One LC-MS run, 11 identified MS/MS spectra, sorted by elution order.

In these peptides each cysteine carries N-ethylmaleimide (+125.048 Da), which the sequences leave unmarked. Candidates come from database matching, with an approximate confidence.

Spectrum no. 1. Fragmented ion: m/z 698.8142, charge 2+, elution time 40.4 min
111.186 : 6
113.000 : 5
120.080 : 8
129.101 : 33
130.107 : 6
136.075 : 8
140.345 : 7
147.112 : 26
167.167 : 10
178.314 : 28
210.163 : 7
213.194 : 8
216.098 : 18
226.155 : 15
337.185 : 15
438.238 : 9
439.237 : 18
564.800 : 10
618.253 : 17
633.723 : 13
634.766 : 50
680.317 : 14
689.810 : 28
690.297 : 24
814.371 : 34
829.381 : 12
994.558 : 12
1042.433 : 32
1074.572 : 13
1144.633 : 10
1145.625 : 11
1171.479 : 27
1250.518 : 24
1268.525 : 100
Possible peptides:
1. KPECPVCGGEK (confidence 99%)
Ion assignments:
111.186 : 6 [n/a]
113.000 : 5 [n/a]
120.080 : 8 [n/a]
129.101 : 33 [y(1)-H2O+]
130.107 : 6 [n/a]
136.075 : 8 [n/a]
140.345 : 7 [n/a]
147.112 : 26 [y(1)+]
167.167 : 10 [n/a]
178.314 : 28 [n/a]
210.163 : 7 [n/a]
213.194 : 8 [n/a]
216.098 : 18 [n/a]
226.155 : 15 [b(2)+]
337.185 : 15 [b(3)-H2O+]
438.238 : 9 [n/a]
439.237 : 18 [n/a]
564.800 : 10 [n/a]
618.253 : 17 [y(5)+]
633.723 : 13 [n/a]
634.766 : 50 [y(10)++]
680.317 : 14 [n/a]
689.810 : 28 [parent-H2O++]
690.297 : 24 [parent-NH3++]
814.371 : 34 [y(7)+]
829.381 : 12 [n/a]
994.558 : 12 [n/a]
1042.433 : 32 [y(8)+]
1074.572 : 13 [n/a]
1144.633 : 10 [n/a]
1145.625 : 11 [n/a]
1171.479 : 27 [y(9)+]
1250.518 : 24 [b(10)+]
1268.525 : 100 [y(10)+]

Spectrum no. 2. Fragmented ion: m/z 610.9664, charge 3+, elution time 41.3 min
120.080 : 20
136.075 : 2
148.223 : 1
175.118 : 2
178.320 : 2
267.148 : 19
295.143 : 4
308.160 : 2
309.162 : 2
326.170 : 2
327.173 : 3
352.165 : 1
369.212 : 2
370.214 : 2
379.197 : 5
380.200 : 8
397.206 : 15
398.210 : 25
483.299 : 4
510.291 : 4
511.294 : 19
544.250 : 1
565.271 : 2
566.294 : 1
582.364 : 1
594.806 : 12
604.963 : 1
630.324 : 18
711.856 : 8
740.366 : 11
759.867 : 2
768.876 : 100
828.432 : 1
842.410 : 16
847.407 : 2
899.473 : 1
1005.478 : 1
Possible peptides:
1. FFGGYAGSQAGASEAVRR (confidence 90%)
Ion assignments:
120.080 : 20 [immonium F]
136.075 : 2 [immonium Y]
148.223 : 1 [n/a]
175.118 : 2 [y(1)+]
178.320 : 2 [n/a]
267.148 : 19 [a(2)+]
295.143 : 4 [b(2)+]
308.160 : 2 [n/a]
309.162 : 2 [n/a]
326.170 : 2 [n/a]
327.173 : 3 [n/a]
352.165 : 1 [b(3)+]
369.212 : 2 [n/a]
370.214 : 2 [n/a]
379.197 : 5 [n/a]
380.200 : 8 [n/a]
397.206 : 15 [n/a]
398.210 : 25 [n/a]
483.299 : 4 [n/a]
510.291 : 4 [n/a]
511.294 : 19 [n/a]
544.250 : 1 [n/a]
565.271 : 2 [n/a]
566.294 : 1 [y(11)++]
582.364 : 1 [n/a]
594.806 : 12 [y(12)++]
604.963 : 1 [parent-H2O+++]
630.324 : 18 [y(13)++]
711.856 : 8 [y(14)++]
740.366 : 11 [y(15)++]
759.867 : 2 [y(16)-H2O++]
768.876 : 100 [y(16)++]
828.432 : 1 [y(8)-NH3+]
842.410 : 16 [y(17)++]
847.407 : 2 [n/a]
899.473 : 1 [y(9)-NH3+]
1005.478 : 1 [n/a]

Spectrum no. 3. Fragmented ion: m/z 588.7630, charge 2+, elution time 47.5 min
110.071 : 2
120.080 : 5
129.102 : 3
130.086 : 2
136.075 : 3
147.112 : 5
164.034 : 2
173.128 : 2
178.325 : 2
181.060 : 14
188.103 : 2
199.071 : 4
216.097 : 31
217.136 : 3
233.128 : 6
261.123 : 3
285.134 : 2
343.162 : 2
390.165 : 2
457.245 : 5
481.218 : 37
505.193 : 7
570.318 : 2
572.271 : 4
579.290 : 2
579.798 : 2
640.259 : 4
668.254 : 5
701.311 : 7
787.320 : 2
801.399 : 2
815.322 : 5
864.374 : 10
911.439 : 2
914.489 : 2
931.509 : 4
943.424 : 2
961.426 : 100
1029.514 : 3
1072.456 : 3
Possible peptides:
1. SQPYEDYFK (confidence 99%)
Ion assignments:
110.071 : 2 [n/a]
120.080 : 5 [immonium F]
129.102 : 3 [y(1)-H2O+]
130.086 : 2 [y(1)-NH3+]
136.075 : 3 [immonium Y]
147.112 : 5 [y(1)+]
164.034 : 2 [n/a]
173.128 : 2 [n/a]
178.325 : 2 [n/a]
181.060 : 14 [n/a]
188.103 : 2 [a(2)+]
199.071 : 4 [b(2)-NH3+]
216.097 : 31 [b(2)+]
217.136 : 3 [n/a]
233.128 : 6 [PY-CO internal]
261.123 : 3 [PY internal]
285.134 : 2 [n/a]
343.162 : 2 [n/a]
390.165 : 2 [PYE internal]
457.245 : 5 [y(3)+]
481.218 : 37 [y(7)++]
505.193 : 7 [PYED internal]
570.318 : 2 [n/a]
572.271 : 4 [y(4)+]
579.290 : 2 [n/a]
579.798 : 2 [n/a]
640.259 : 4 [n/a]
668.254 : 5 [PYEDY internal]
701.311 : 7 [y(5)+]
787.320 : 2 [n/a]
801.399 : 2 [n/a]
815.322 : 5 [PYEDYF internal]
864.374 : 10 [y(6)+]
911.439 : 2 [n/a]
914.489 : 2 [n/a]
931.509 : 4 [n/a]
943.424 : 2 [y(7)-H2O+]
961.426 : 100 [y(7)+]
1029.514 : 3 [n/a]
1072.456 : 3 [y(8)-NH3+]

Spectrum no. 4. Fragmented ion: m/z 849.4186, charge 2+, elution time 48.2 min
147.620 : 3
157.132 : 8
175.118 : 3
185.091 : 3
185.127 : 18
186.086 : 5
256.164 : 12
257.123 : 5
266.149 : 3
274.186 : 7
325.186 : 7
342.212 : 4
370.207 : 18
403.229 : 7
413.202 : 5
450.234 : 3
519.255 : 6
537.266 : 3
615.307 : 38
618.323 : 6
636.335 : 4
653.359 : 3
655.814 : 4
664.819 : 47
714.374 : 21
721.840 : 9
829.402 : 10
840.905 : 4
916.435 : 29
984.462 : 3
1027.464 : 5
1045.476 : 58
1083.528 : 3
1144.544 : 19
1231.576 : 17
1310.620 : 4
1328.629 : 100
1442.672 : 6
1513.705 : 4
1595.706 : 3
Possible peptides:
1. LAANPSVESDVPDEVR (confidence 99%)
Ion assignments:
147.620 : 3 [n/a]
157.132 : 8 [a(2)+]
175.118 : 3 [y(1)+]
185.091 : 3 [PS internal]
185.127 : 18 [b(2)+]
186.086 : 5 [AN internal]
256.164 : 12 [b(3)+]
257.123 : 5 [AAN internal]
266.149 : 3 [n/a]
274.186 : 7 [y(2)+]
325.186 : 7 [n/a]
342.212 : 4 [a(4)+]
370.207 : 18 [b(4)+]
403.229 : 7 [y(3)+]
413.202 : 5 [PSVE internal]
450.234 : 3 [b(5)-NH3+]
519.255 : 6 [n/a]
537.266 : 3 [b(6)-NH3+]
615.307 : 38 [y(5)+]
618.323 : 6 [n/a]
636.335 : 4 [b(7)-NH3+]
653.359 : 3 [b(7)+]
655.814 : 4 [y(12)-H2O++]
664.819 : 47 [y(12)++]
714.374 : 21 [y(6)+]
721.840 : 9 [y(13)++]
829.402 : 10 [y(7)+]
840.905 : 4 [parent-NH3++]
916.435 : 29 [y(8)+]
984.462 : 3 [b(10)+]
1027.464 : 5 [y(9)-H2O+]
1045.476 : 58 [y(9)+]
1083.528 : 3 [b(11)+]
1144.544 : 19 [y(10)+]
1231.576 : 17 [y(11)+]
1310.620 : 4 [y(12)-H2O+]
1328.629 : 100 [y(12)+]
1442.672 : 6 [y(13)+]
1513.705 : 4 [y(14)+]
1595.706 : 3 [n/a]

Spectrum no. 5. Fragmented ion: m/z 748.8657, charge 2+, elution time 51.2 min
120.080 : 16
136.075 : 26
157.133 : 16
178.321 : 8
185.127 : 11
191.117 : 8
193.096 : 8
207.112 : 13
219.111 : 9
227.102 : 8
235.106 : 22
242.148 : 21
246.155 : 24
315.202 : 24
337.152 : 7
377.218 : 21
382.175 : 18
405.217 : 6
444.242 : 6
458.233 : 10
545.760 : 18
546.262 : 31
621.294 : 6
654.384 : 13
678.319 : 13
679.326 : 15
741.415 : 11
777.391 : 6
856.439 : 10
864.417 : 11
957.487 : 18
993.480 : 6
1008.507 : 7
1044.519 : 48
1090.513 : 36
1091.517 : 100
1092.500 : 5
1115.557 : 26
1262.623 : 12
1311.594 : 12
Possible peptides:
1. YAFASTDSPIEPAK (confidence 99%)
Ion assignments:
120.080 : 16 [immonium F]
136.075 : 26 [immonium Y]
157.133 : 16 [n/a]
178.321 : 8 [n/a]
185.127 : 11 [n/a]
191.117 : 8 [n/a]
193.096 : 8 [n/a]
207.112 : 13 [a(2)+]
219.111 : 9 [n/a]
227.102 : 8 [n/a]
235.106 : 22 [b(2)+]
242.148 : 21 [n/a]
246.155 : 24 [n/a]
315.202 : 24 [y(3)+]
337.152 : 7 [n/a]
377.218 : 21 [n/a]
382.175 : 18 [b(3)+]
405.217 : 6 [n/a]
444.242 : 6 [y(4)+]
458.233 : 10 [n/a]
545.760 : 18 [n/a]
546.262 : 31 [n/a]
621.294 : 6 [n/a]
654.384 : 13 [y(6)+]
678.319 : 13 [n/a]
679.326 : 15 [n/a]
741.415 : 11 [y(7)+]
777.391 : 6 [n/a]
856.439 : 10 [y(8)+]
864.417 : 11 [n/a]
957.487 : 18 [y(9)+]
993.480 : 6 [n/a]
1008.507 : 7 [n/a]
1044.519 : 48 [y(10)+]
1090.513 : 36 [n/a]
1091.517 : 100 [n/a]
1092.500 : 5 [n/a]
1115.557 : 26 [y(11)+]
1262.623 : 12 [y(12)+]
1311.594 : 12 [n/a]
Likely interfering peptide: ALGYPESVGYPDAR (2+), giving b(2)+ 185.127, b(3)+ 242.148, y(2)+ 246.155, y(4)+ 458.233, y(5)+ 621.294, y(6)+ 678.319, y(7)+ 777.391, y(8)+ 864.417, y(10)+ 1090.513

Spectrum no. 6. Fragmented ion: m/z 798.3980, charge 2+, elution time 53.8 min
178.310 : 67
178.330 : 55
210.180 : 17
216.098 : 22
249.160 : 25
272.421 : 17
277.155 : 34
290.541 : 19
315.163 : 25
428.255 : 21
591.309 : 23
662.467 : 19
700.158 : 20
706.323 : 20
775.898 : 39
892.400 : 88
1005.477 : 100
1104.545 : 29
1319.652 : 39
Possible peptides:
1. LYSQVIGEDTDSLR (confidence 90%)
Ion assignments:
178.310 : 67 [n/a]
178.330 : 55 [n/a]
210.180 : 17 [n/a]
216.098 : 22 [SQ internal]
249.160 : 25 [a(2)+]
272.421 : 17 [n/a]
277.155 : 34 [b(2)+]
290.541 : 19 [n/a]
315.163 : 25 [SQV internal]
428.255 : 21 [n/a]
591.309 : 23 [b(5)+]
662.467 : 19 [n/a]
700.158 : 20 [n/a]
706.323 : 20 [y(6)+]
775.898 : 39 [n/a]
892.400 : 88 [y(8)+]
1005.477 : 100 [b(9)+]
1104.545 : 29 [y(10)+]
1319.652 : 39 [y(12)+]

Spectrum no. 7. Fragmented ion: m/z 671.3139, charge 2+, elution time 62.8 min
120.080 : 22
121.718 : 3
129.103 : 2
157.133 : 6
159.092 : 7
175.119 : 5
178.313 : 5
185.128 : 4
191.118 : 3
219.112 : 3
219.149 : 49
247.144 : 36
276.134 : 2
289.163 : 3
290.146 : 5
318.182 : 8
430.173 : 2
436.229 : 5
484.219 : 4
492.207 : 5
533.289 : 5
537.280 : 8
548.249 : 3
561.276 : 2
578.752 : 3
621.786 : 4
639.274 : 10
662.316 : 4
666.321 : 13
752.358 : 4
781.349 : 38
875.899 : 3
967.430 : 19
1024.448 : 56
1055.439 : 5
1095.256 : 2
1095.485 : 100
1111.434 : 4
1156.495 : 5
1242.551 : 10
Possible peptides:
1. VFAGWDETFNR (confidence 99%)
Ion assignments:
120.080 : 22 [immonium F]
121.718 : 3 [n/a]
129.103 : 2 [n/a]
157.133 : 6 [n/a]
159.092 : 7 [immonium W]
175.119 : 5 [y(1)+]
178.313 : 5 [n/a]
185.128 : 4 [n/a]
191.118 : 3 [FA-CO internal]
219.112 : 3 [FA internal]
219.149 : 49 [a(2)+]
247.144 : 36 [b(2)+]
276.134 : 2 [FAG internal]
289.163 : 3 [y(2)+]
290.146 : 5 [n/a]
318.182 : 8 [b(3)+]
430.173 : 2 [AGWD internal]
436.229 : 5 [y(3)+]
484.219 : 4 [y(7)++]
492.207 : 5 [ETFN internal]
533.289 : 5 [a(5)+]
537.280 : 8 [y(4)+]
548.249 : 3 [y(9)++]
561.276 : 2 [b(5)+]
578.752 : 3 [n/a]
621.786 : 4 [y(10)++]
639.274 : 10 [n/a]
662.316 : 4 [parent-H2O++]
666.321 : 13 [y(5)+]
752.358 : 4 [n/a]
781.349 : 38 [y(6)+]
875.899 : 3 [n/a]
967.430 : 19 [y(7)+]
1024.448 : 56 [y(8)+]
1055.439 : 5 [n/a]
1095.256 : 2 [n/a]
1095.485 : 100 [y(9)+]
1111.434 : 4 [n/a]
1156.495 : 5 [n/a]
1242.551 : 10 [y(10)+]

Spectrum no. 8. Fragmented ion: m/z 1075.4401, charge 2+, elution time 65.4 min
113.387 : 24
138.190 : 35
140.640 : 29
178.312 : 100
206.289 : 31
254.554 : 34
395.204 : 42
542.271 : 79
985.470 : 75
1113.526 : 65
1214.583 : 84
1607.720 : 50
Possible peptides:
1. ANCEDDYTQENSIFGYR (confidence 90%)
Ion assignments:
113.387 : 24 [n/a]
138.190 : 35 [n/a]
140.640 : 29 [n/a]
178.312 : 100 [n/a]
206.289 : 31 [n/a]
254.554 : 34 [n/a]
395.204 : 42 [y(3)+]
542.271 : 79 [y(4)+]
985.470 : 75 [y(8)+]
1113.526 : 65 [y(9)+]
1214.583 : 84 [y(10)+]
1607.720 : 50 [y(13)+]

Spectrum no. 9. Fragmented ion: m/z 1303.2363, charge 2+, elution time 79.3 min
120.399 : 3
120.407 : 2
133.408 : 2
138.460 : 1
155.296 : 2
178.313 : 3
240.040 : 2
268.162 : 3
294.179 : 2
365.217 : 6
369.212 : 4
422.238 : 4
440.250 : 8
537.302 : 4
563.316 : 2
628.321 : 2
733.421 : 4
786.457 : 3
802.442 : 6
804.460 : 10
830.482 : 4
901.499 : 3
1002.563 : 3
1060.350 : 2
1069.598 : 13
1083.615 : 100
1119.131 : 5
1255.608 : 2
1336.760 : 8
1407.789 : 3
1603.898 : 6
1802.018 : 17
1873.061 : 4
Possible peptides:
1. TPVAAPPVAPTPVAPAVPAVPIATSSAR (confidence 90%)
Ion assignments:
120.399 : 3 [n/a]
120.407 : 2 [n/a]
133.408 : 2 [n/a]
138.460 : 1 [n/a]
155.296 : 2 [n/a]
178.313 : 3 [n/a]
240.040 : 2 [n/a]
268.162 : 3 [n/a]
294.179 : 2 [PPV internal]
365.217 : 6 [APPV internal]
369.212 : 4 [b(4)+]
422.238 : 4 [b(5)-H2O+]
440.250 : 8 [b(5)+]
537.302 : 4 [b(6)+]
563.316 : 2 [PPVAPT internal]
628.321 : 2 [n/a]
733.421 : 4 [b(8)+]
786.457 : 3 [b(9)-H2O+]
802.442 : 6 [y(8)+]
804.460 : 10 [b(9)+]
830.482 : 4 [n/a]
901.499 : 3 [b(10)+]
1002.563 : 3 [b(11)+]
1060.350 : 2 [n/a]
1069.598 : 13 [y(11)+]
1083.615 : 100 [y(23)++]
1119.131 : 5 [y(24)++]
1255.608 : 2 [n/a]
1336.760 : 8 [y(14)+]
1407.789 : 3 [y(15)+]
1603.898 : 6 [y(17)+]
1802.018 : 17 [y(19)+]
1873.061 : 4 [y(20)+]

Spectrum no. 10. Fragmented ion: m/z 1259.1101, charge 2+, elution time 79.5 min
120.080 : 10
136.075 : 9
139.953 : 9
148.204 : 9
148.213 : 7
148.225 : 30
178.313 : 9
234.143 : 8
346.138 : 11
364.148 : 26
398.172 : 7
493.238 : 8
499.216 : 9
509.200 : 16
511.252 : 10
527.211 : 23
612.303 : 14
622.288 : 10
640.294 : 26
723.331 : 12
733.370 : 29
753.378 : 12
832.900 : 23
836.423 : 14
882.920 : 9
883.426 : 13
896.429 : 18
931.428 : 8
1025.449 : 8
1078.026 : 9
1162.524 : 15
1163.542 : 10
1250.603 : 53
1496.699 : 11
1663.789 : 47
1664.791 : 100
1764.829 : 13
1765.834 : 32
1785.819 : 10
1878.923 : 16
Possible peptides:
1. ESFYILTPAGYLHEYPSSDLSK (confidence 90%)
Ion assignments:
120.080 : 10 [immonium F]
136.075 : 9 [immonium Y]
139.953 : 9 [n/a]
148.204 : 9 [n/a]
148.213 : 7 [n/a]
148.225 : 30 [n/a]
178.313 : 9 [n/a]
234.143 : 8 [y(2)+]
346.138 : 11 [b(3)-H2O+]
364.148 : 26 [b(3)+]
398.172 : 7 [SFY internal]
493.238 : 8 [n/a]
499.216 : 9 [a(4)+]
509.200 : 16 [b(4)-H2O+]
511.252 : 10 [SFYI internal]
527.211 : 23 [b(4)+]
612.303 : 14 [a(5)+]
622.288 : 10 [b(5)-H2O+]
640.294 : 26 [b(5)+]
723.331 : 12 [n/a]
733.370 : 29 [y(7)+]
753.378 : 12 [b(6)+]
832.900 : 23 [n/a]
836.423 : 14 [b(7)-H2O+]
882.920 : 9 [y(16)++]
883.426 : 13 [y(16)++ iso1]
896.429 : 18 [y(8)+]
931.428 : 8 [n/a]
1025.449 : 8 [n/a]
1078.026 : 9 [n/a]
1162.524 : 15 [y(10)+]
1163.542 : 10 [n/a]
1250.603 : 53 [parent-NH3++]
1496.699 : 11 [n/a]
1663.789 : 47 [y(15)+]
1664.791 : 100 [n/a]
1764.829 : 13 [y(16)+]
1765.834 : 32 [n/a]
1785.819 : 10 [n/a]
1878.923 : 16 [n/a]

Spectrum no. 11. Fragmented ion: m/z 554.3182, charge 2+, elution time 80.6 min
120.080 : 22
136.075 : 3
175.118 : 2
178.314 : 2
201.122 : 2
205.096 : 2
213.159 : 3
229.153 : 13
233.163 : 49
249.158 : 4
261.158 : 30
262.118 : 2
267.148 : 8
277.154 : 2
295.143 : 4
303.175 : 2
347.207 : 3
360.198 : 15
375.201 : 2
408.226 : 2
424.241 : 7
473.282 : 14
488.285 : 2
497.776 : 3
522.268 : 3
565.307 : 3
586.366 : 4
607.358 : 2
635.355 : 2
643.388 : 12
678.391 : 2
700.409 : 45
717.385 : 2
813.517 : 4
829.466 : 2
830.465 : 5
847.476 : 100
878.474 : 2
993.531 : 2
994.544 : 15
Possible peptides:
1. IFFGGLLGAGR (confidence 99%)
Ion assignments:
120.080 : 22 [immonium F]
136.075 : 3 [n/a]
175.118 : 2 [y(1)+]
178.314 : 2 [n/a]
201.122 : 2 [n/a]
205.096 : 2 [FG internal]
213.159 : 3 [n/a]
229.153 : 13 [n/a]
233.163 : 49 [a(2)+]
249.158 : 4 [n/a]
261.158 : 30 [b(2)+]
262.118 : 2 [FGG internal]
267.148 : 8 [FF-CO internal]
277.154 : 2 [n/a]
295.143 : 4 [FF internal]
303.175 : 2 [y(3)+]
347.207 : 3 [n/a]
360.198 : 15 [y(4)+]
375.201 : 2 [FGGL internal]
408.226 : 2 [b(3)+]
424.241 : 7 [y(9)++]
473.282 : 14 [y(5)+]
488.285 : 2 [n/a]
497.776 : 3 [y(10)++]
522.268 : 3 [b(5)+]
565.307 : 3 [n/a]
586.366 : 4 [y(6)+]
607.358 : 2 [a(6)+]
635.355 : 2 [b(6)+]
643.388 : 12 [y(7)+]
678.391 : 2 [n/a]
700.409 : 45 [y(8)+]
717.385 : 2 [n/a]
813.517 : 4 [n/a]
829.466 : 2 [n/a]
830.465 : 5 [n/a]
847.476 : 100 [y(9)+]
878.474 : 2 [n/a]
993.531 : 2 [n/a]
994.544 : 15 [y(10)+]

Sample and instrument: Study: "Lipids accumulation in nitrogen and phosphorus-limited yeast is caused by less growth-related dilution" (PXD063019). Species in the dataset: Yarrowia lipolytica and Rhodotorula toruloides. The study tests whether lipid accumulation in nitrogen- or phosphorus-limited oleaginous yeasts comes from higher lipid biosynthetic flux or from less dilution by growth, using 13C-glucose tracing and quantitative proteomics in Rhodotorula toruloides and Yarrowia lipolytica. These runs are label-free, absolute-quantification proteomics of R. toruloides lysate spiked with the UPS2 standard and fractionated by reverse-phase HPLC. Sample conditions: strain: IFO0880; material: cells; method: label-free data-dependent acquisition, Orbitrap Fusion Lumos. Proteolysis: trypsin. Fragmentation used: HCD.